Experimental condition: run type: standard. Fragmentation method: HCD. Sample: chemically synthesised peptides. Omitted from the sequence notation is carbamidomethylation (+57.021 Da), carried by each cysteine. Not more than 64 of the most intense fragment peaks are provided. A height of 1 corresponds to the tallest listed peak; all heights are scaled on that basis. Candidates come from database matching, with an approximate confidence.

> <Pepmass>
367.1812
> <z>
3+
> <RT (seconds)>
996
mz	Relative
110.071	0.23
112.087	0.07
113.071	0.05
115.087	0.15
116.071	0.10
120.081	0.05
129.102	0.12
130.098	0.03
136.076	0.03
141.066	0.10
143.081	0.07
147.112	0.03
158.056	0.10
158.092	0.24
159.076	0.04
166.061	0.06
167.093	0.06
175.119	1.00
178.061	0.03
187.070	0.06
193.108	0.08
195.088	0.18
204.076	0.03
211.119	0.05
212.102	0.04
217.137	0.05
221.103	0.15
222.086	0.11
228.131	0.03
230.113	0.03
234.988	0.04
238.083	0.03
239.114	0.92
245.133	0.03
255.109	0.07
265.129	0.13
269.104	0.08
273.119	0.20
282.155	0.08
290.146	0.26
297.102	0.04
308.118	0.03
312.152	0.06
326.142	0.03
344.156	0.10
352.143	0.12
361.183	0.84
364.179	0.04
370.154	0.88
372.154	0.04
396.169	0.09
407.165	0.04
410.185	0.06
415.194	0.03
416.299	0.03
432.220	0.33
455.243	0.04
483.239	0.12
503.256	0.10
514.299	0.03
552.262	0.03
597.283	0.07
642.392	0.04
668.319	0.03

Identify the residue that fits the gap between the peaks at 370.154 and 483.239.
Gap: 113.085 | Match: leucine or isoleucine (L/I) | Residue mass: 113.084

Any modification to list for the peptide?
Modifications to report: none.

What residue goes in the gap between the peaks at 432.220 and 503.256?
A difference of 71.036 is observed; it matches alanine (A), residue mass 71.037.

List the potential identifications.
THMLNAAADR
Probability correct: 0.99

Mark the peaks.
imm(H) 110.071 | imm(R-NH3) 112.087 | int AA-CO 115.087 | int AA 143.081 | y1-NH3 158.092 | int AD-CO 159.076 | y1 175.119 | int AD 187.070 | a2 211.119 | int ML-CO 217.137 | b2-H2O 221.103 | b2 239.114 | int ML 245.133 | int HM 269.104 | y2-NH3 273.119 | y2 290.146 | y3-NH3 344.156 | b3-H2O 352.143 | y3 361.183 | b3 370.154 | y4-NH3 415.194 | y4 432.220 | a4 455.243 | b4 483.239 | y5 503.256 | b5 597.283 | b6 668.319

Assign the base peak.
m/z 175.119: y1, the last residue (R), charge 1+.